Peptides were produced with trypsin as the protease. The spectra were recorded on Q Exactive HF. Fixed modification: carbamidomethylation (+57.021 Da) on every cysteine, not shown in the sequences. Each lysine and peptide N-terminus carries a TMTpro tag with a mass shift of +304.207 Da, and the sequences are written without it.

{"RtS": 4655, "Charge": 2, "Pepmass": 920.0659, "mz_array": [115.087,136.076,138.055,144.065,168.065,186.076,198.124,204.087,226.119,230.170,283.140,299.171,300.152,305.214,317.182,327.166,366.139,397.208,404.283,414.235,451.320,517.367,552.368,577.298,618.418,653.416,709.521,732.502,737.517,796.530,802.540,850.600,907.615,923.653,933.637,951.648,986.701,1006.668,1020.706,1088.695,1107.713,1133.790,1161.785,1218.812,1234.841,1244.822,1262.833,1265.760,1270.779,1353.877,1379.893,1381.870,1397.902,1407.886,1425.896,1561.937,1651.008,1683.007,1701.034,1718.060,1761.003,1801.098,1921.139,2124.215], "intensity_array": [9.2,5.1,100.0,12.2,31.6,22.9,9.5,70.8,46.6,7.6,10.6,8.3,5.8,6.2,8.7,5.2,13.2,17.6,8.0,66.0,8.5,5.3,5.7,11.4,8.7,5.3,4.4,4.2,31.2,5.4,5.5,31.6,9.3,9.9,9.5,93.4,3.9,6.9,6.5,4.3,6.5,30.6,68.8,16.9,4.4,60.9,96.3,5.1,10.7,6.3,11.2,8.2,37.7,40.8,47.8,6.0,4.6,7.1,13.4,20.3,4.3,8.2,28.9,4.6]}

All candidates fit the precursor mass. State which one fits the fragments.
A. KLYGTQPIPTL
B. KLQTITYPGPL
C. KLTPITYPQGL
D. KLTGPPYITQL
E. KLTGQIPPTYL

It's C: KLTPITYPQGL. b and y ions matched to peaks: 2 for A, 2 for B, 10 for C, 3 for D and 3 for E.

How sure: near certain
Assignments: 136.076 = Y immonium, 198.124 = internal PQ-CO, 226.119 = internal PQ, 283.140 = internal PQG, 299.171 = y3-H2O+, 300.152 = y3-NH3+, 305.214 = whole tag, 317.182 = y3+, 397.208 = y4-NH3+, 414.235 = y4+, 577.298 = y5+, 709.521 = a1+, 737.517 = b1+, 850.600 = b2+, 923.653 = a3+, 933.637 = b3-H2O+, 951.648 = b3+, 1133.790 = a5+, 1161.785 = b5+, 1234.841 = a6+, 1244.822 = b6-H2O+, 1262.833 = b6+, 1397.902 = a7+, 1407.886 = b7-H2O+, 1425.896 = b7+, 1651.008 = b9+